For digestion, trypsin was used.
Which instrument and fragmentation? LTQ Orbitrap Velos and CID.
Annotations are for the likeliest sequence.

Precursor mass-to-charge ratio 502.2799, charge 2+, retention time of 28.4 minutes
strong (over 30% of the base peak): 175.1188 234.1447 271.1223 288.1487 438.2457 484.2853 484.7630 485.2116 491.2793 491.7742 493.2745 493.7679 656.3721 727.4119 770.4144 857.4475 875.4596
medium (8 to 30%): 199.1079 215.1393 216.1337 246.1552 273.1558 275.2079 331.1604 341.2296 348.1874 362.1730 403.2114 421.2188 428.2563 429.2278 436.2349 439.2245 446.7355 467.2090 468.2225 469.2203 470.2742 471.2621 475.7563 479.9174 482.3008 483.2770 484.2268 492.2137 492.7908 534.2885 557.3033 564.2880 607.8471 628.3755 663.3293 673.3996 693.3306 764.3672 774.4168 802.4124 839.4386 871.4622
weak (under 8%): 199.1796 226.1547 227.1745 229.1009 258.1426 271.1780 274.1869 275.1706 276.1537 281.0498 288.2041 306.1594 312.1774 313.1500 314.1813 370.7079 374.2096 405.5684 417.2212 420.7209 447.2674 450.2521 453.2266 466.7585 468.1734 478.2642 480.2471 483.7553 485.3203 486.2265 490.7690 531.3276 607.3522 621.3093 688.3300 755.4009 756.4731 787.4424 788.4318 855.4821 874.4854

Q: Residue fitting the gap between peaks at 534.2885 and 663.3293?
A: The peaks are 129.0408 apart, matching glutamate (E) with residue mass 129.0426.

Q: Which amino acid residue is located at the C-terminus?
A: Lysine (K)

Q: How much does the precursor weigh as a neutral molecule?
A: Subtract 1.00728 from the m/z and multiply the result by 2: 1002.545 Da.

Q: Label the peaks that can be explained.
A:
- 234.1447: y2 +SK
- 348.1874: y3 +N
- 534.2885: y5 +SV
- 663.3293: y6 +E
- 466.7585: y8++ +LR
- 341.2296: b3 +ALR
- 470.2742: b4 +E
- 557.3033: b5 +S
- 656.3721: b6 +V
- 770.4144: b7 +N
- 857.4475: b8 +S
- 429.2278: b8++
- 216.1337: y2-H2O
- 331.1604: y3-NH3
- 802.4124: y7-NH3
- 839.4386: b8-H2O
- 628.3755: a6
- 493.2745: precursor-H2O++
- 493.7679: precursor-NH3++

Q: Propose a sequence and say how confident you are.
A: ALRESVNSK, confident

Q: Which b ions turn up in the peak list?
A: b3, b4, b5, b6, b7 and b8.

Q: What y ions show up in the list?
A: y2, y3, y5, y6 and y8.

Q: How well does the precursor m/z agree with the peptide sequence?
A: We calculate m/z 502.2802, so the error is -0.6 ppm.